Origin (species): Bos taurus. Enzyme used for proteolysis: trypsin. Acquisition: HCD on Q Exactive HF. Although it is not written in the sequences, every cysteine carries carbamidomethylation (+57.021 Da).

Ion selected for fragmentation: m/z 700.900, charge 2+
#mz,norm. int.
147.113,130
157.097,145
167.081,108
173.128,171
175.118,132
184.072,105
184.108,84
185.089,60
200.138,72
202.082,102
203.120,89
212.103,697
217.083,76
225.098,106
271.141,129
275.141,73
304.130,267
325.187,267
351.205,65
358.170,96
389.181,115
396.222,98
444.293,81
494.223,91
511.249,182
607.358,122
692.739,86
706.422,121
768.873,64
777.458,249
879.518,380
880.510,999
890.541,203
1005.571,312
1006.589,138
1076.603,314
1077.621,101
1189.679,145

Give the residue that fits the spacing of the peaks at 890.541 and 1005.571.
Difference 115.030, in line with aspartate (D) (residue mass 115.027).

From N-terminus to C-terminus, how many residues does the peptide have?
Residue count: 13.

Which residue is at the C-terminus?
R, arginine.

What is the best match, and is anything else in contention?
PNLADLAVYGVLR [very high]

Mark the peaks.
* 157.097 = int(GV)
* 175.118 = y1
* 184.108 = a2
* 212.103 = b2
* 325.187 = b3
* 396.222 = b4
* 444.293 = y4
* 494.223 = b5-17
* 511.249 = b5
* 607.358 = y5
* 706.422 = y6
* 777.458 = y7
* 890.541 = y8
* 1005.571 = y9
* 1076.603 = y10
* 1189.679 = y11

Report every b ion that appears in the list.
b2, b3, b4 and b5.